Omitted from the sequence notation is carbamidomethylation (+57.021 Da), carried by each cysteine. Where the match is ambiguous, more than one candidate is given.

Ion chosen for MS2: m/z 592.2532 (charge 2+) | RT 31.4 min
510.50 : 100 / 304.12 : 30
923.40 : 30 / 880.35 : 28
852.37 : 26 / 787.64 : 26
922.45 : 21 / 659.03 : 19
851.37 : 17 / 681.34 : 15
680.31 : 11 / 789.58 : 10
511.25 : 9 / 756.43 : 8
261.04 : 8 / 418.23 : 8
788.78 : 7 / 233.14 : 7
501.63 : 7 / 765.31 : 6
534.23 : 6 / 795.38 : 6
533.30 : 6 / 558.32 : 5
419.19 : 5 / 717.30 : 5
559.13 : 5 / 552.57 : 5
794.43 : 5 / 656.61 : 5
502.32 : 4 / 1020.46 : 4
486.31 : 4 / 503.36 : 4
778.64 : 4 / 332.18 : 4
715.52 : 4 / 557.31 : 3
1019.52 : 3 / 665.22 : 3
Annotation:
* 233.14 = a2
* 261.04 = b2
* 304.12 = y2
* 332.18 = b3
* 419.19 = y3
* 486.31 = b5-NH3
* 510.50 = y9²⁺
* 534.23 = y4
* 681.34 = y5
* 765.31 = b7
* 795.38 = y6
* 852.37 = y7
* 880.35 = b8
* 923.40 = y8
* 1020.46 = y9
Proposed sequence: YPAGNFDN[Deamidated]ER
Estimated probability: 99%
Alternatives: none found
PTMs: deamidation on N8; Chemical formula: C51H70N14O19; Calculated monoisotopic mass: 1182.4942 Da; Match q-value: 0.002; Precursor neutral mass: 1182.492 Da

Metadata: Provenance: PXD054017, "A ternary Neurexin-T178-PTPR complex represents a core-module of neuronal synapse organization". Species in the dataset: Mus musculus and Rattus norvegicus. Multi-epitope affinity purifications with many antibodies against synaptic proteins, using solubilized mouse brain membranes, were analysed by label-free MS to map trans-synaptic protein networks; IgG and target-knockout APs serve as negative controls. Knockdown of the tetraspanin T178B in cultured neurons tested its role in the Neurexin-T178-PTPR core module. Conditions of this sample: material: brain membrane fraction; treatment: affinity purification with anti-NRX1-3; method: Orbitrap Elite, CID top10. Digestion was done with trypsin. Note that fragmentation was by CID. Fragment masses are of low resolution, good to about 0.5 m/z.